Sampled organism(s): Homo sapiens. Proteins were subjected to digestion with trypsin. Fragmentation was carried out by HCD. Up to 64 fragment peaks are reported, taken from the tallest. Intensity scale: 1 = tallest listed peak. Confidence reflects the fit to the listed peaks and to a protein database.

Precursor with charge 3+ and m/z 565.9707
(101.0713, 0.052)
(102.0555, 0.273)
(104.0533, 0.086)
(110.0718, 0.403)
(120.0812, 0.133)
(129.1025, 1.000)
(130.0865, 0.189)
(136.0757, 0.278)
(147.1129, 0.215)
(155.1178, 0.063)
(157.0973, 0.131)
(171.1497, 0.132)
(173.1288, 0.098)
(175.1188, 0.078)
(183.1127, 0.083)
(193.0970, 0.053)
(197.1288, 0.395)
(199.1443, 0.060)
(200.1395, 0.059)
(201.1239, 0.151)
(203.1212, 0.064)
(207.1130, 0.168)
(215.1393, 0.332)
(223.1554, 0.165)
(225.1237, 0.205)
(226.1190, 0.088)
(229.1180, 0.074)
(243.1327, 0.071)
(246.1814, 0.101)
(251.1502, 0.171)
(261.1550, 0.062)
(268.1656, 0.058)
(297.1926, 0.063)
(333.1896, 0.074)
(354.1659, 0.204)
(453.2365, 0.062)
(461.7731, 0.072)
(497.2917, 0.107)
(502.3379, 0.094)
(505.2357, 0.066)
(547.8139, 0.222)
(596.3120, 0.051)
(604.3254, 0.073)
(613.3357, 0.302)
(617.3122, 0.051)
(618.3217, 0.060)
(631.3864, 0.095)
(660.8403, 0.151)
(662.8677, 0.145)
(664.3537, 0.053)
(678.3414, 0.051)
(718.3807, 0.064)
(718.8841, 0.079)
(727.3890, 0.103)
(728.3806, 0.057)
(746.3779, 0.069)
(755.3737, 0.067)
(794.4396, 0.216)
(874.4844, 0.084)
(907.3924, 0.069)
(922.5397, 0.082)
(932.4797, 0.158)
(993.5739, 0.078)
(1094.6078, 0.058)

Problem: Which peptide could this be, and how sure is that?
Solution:
  ELEVMTAKYEGAKVK [0.99]

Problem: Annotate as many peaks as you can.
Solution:
- 102.0555: a1
- 104.0533: imm M
- 129.1025: y1-H2O
- 130.0865: y1-NH3
- 136.0757: imm Y
- 147.1129: y1
- 200.1395: int AK
- 201.1239: int EV-CO
- 215.1393: a2
- 225.1237: b2-H2O
- 229.1180: int EV
- 243.1327: b2
- 246.1814: y2
- 354.1659: b3-H2O
- 453.2365: b4-H2O
- 461.7731: y8++
- 497.2917: y9++
- 502.3379: y5
- 547.8139: y10++
- 604.3254: y11-H2O++
- 613.3357: y11++
- 631.3864: y6
- 662.8677: y12++
- 718.3807: y13-H2O++
- 718.8841: y13-NH3++
- 727.3890: y13++
- 794.4396: y7
- 922.5397: y8
- 993.5739: y9
- 1094.6078: y10

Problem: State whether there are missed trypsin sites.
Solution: It contains 2, located after K8 and K13.